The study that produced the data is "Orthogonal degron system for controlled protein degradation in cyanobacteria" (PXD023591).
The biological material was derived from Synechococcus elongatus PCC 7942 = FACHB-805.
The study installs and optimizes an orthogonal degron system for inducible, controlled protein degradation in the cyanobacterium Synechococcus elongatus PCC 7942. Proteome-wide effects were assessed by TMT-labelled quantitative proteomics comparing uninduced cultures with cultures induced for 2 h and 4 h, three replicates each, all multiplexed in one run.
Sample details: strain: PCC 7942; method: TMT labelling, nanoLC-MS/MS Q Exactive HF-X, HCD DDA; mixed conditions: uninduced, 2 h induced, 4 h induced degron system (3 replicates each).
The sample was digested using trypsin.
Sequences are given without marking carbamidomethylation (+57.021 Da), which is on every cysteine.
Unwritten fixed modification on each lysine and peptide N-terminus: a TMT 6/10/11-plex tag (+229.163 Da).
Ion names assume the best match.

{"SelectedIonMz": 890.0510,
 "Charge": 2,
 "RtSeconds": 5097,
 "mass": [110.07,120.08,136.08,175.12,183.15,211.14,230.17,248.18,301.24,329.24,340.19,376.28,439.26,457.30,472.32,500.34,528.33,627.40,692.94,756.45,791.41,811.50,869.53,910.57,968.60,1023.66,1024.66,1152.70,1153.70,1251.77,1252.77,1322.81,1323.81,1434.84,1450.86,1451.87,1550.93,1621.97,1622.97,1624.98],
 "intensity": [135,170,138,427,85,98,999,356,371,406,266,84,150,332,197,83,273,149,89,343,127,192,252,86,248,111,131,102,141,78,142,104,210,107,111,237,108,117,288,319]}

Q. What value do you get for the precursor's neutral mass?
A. Taking the proton mass 1.00728 off the m/z and then multiplying by 2 gives 1778.087 Da.

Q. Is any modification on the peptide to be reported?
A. No, none.

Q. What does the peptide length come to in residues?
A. The peptide is 14 residues long.

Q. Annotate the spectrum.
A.
- 175.12: y(1)
- 472.32: y(4)
- 811.50: y(7)
- 910.57: y(8)
- 1023.66: y(9)
- 1152.70: y(10)
- 1251.77: y(11)
- 1322.81: y(12)
- 1450.86: y(13)
- 329.24: b(1)
- 457.30: b(2)
- 528.33: b(3)
- 627.40: b(4)
- 756.45: b(5)
- 869.53: b(6)
- 968.60: b(7)
- 301.24: a(1)
- 500.34: a(3)
- 183.15: internal-PL-CO
- 211.14: internal-PL
- 340.19: internal-PLE
- 439.26: internal-EIVP
- 230.17: cleaved tag
- 1024.66: y(9) 13C
- 1153.70: y(10) 13C

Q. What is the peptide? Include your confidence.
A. VQAVEIVPLEVVVR
Est. probability: 99%
Could also be: none

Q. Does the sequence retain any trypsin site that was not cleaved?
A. Missed cleavages: none.

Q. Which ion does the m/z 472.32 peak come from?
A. Peak m/z 472.32 -> y(4): the last 4 residues (VVVR), charge 1+.